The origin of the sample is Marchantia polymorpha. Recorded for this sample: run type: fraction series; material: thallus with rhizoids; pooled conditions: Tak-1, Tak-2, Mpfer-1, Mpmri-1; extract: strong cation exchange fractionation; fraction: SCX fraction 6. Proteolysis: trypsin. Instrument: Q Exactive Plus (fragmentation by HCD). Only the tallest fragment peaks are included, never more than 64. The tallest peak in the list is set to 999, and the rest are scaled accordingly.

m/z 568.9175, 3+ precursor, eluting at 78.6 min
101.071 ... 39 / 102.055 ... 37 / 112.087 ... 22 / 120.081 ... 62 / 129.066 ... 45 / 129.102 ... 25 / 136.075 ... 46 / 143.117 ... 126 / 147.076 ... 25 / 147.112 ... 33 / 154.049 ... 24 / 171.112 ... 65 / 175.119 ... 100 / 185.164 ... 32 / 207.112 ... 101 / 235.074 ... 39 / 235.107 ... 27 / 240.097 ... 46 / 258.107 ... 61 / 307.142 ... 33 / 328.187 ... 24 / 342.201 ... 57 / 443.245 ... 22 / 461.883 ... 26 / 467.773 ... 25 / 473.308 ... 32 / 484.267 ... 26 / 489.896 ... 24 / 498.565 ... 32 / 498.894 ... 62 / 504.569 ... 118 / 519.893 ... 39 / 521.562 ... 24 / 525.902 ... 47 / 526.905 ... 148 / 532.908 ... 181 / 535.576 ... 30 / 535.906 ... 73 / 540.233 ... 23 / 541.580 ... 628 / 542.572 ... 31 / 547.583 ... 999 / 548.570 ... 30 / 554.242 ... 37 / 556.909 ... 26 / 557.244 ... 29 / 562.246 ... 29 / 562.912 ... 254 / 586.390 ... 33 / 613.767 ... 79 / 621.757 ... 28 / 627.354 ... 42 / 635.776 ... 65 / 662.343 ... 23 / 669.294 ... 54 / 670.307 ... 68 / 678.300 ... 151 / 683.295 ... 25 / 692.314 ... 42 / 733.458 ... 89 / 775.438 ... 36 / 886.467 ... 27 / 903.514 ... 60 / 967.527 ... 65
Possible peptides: no confident match
Measured neutral mass: 1703.731 Da